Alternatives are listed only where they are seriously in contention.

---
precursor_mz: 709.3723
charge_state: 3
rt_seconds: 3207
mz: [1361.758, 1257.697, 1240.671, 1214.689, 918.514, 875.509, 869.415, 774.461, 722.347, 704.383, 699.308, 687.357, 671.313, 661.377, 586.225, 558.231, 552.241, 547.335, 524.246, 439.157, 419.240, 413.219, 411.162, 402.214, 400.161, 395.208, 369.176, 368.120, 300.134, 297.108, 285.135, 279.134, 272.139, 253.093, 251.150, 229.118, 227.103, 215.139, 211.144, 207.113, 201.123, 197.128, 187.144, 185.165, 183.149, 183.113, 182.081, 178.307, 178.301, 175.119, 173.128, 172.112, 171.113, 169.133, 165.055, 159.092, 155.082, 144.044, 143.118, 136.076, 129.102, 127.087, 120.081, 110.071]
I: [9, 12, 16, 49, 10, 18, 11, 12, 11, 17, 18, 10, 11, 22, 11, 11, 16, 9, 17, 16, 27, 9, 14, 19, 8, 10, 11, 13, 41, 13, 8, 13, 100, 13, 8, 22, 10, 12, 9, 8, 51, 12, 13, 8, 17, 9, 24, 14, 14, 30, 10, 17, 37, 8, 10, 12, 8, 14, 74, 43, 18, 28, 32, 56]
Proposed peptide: not identified

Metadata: Sample origin: Scylla paramamosain. Cleaved with trypsin. Data were collected with HCD fragmentation on Orbitrap Fusion Lumos.